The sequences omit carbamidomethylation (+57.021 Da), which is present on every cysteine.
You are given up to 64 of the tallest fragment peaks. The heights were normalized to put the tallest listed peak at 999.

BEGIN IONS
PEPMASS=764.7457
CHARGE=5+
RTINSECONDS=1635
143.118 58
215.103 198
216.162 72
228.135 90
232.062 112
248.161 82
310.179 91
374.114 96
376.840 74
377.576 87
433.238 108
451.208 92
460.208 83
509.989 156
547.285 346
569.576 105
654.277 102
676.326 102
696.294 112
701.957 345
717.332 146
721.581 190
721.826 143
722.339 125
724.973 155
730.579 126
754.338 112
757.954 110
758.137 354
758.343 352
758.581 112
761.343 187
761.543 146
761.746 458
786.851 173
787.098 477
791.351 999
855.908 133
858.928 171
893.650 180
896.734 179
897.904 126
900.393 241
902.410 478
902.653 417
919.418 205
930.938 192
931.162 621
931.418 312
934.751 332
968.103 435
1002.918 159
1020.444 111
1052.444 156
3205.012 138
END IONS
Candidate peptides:
1) VDGEDEEGKEDGREEGKEDPEKGALTTQDENGQTK: 90%
Modified residues: none; Molecular formula: C152H243N45O70; Calculated monoisotopic mass: 3818.6838 Da; Error: +2.2 ppm; Cleavages seen: 10 of 34
Peak identities: {"y7": 791.351, "prec-NH3(5+) 2nd isotope": 761.746, "y5": 547.285, "b19(3+)": 701.957, "b25(3+)": 900.393, "y8": 919.418, "b2": 215.103, "prec-NH3(5+)": 761.343, "y16(2+)": 858.928, "b19(2+)": 1052.444, "prec-NH3(5+) isotope": 761.543, "y9": 1020.444, "y4": 433.238, "y6": 676.326, "y8-H2O(2+)": 451.208, "y8(2+)": 460.208, "y2": 248.161}

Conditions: Sample species: Homo sapiens. Enzymatic digestion was performed using trypsin. Fragmentation technique: HCD.